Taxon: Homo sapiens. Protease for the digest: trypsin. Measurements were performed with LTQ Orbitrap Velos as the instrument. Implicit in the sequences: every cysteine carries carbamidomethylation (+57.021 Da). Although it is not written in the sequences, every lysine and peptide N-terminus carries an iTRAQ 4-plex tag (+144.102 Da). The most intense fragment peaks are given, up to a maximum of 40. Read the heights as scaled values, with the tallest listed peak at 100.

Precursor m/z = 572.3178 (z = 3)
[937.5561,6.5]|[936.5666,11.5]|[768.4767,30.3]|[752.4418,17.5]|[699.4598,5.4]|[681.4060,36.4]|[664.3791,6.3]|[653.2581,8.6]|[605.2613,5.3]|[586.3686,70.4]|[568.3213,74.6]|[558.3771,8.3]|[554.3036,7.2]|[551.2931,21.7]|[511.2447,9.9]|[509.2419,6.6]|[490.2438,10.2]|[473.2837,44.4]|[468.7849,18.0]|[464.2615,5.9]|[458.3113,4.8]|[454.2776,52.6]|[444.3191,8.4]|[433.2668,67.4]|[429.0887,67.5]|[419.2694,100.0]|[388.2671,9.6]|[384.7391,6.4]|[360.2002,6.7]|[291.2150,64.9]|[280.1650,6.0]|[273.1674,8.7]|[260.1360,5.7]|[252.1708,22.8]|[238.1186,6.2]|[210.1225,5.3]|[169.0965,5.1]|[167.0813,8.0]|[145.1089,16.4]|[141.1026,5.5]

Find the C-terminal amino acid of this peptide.
The residue is lysine (K).

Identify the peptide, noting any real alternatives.
QSLLLS[Phospho]PALNYK [99%]

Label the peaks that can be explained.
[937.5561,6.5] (unknown)|[936.5666,11.5] (b8-H3PO4)|[768.4767,30.3] (b6-H3PO4)|[752.4418,17.5] (y5)|[699.4598,5.4] (unknown)|[681.4060,36.4] (y4)|[664.3791,6.3] (y4-NH3)|[653.2581,8.6] (unknown)|[605.2613,5.3] (unknown)|[586.3686,70.4] (b4)|[568.3213,74.6] (y3)|[558.3771,8.3] (a4)|[554.3036,7.2] (unknown)|[551.2931,21.7] (y3-NH3)|[511.2447,9.9] (unknown)|[509.2419,6.6] (unknown)|[490.2438,10.2] (unknown)|[473.2837,44.4] (b3)|[468.7849,18.0] (unknown)|[464.2615,5.9] (unknown)|[458.3113,4.8] (unknown)|[454.2776,52.6] (y2)|[444.3191,8.4] (unknown)|[433.2668,67.4] (unknown)|[429.0887,67.5] (unknown)|[419.2694,100.0] (unknown)|[388.2671,9.6] (unknown)|[384.7391,6.4] (unknown)|[360.2002,6.7] (b2)|[291.2150,64.9] (y1)|[280.1650,6.0] (unknown)|[273.1674,8.7] (b1)|[260.1360,5.7] (unknown)|[252.1708,22.8] (unknown)|[238.1186,6.2] (unknown)|[210.1225,5.3] (unknown)|[169.0965,5.1] (internal PA)|[167.0813,8.0] (unknown)|[145.1089,16.4] (cleaved tag)|[141.1026,5.5] (internal PA-CO)

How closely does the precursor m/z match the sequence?
We calculate m/z 572.3176, so the error is +0.3 ppm.

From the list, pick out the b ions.
b1, b2, b3 and b4.